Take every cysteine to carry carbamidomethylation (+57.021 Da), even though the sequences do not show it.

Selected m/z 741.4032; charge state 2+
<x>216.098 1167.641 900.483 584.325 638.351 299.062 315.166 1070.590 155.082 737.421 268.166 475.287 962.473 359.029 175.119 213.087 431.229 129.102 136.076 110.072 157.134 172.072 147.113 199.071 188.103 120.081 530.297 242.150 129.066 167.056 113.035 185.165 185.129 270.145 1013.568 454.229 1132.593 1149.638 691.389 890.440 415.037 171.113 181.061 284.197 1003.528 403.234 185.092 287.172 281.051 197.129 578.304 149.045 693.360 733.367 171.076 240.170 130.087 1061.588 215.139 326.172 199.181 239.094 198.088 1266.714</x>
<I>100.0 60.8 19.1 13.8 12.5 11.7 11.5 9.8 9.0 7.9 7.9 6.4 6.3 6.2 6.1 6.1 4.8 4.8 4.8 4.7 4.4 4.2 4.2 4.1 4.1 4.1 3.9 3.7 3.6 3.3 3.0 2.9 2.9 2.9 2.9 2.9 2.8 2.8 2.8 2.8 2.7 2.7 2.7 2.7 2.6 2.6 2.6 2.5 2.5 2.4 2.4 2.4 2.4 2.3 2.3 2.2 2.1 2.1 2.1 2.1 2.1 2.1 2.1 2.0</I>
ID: TNVPGIYVYGGTIK
Chance of being right: 0.99
Mass error: -0.5 ppm
Share of listed intensity explained: 71%
Bond coverage: 9 of 13
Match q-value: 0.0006
Source protein: Dihydroxy-acid dehydratase (ilvD, Q0K7F8)
Precursor neutral mass: 1480.792 Da
Order not fixed by the main ion series: T1-N2, G10-I13
Explained peaks: 147.113: y1+; 475.287: y5+; 638.351: y6+; 737.421: y7+; 900.483: y8+; 1013.568: y9+; 1070.590: y10+; 1167.641: y11+; 584.325: y11++; 1266.714: y12+; 216.098: b2+; 315.166: b3+; 129.102: y1-H2O+; 130.087: y1-NH3+; 1149.638: y11-H2O+; 198.088: b2-H2O+; 199.071: b2-NH3+; 188.103: a2+; 287.172: a3+; 155.082: int PG; 171.113: int GI; 197.129: int VP; 215.139: int TI; 268.166: int PGI; 431.229: int PGIY; 530.297: int PGIYV; 693.360: int PGIYVY; 136.076: immonium Y

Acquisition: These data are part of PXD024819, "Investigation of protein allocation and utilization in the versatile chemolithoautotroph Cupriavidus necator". Derived from Cupriavidus necator H16. Sample conditions: strain: H16 (DSM 428); genome: GCA_000009285.2; material: whole cells; setting: chemostat steady state; medium: minimal medium, ammonium limitation (fructose carbon source); dilution rate: 0.20 per hour. Proteolytic enzyme: trypsin. Spectra from Q Exactive HF, fragmentation method HCD.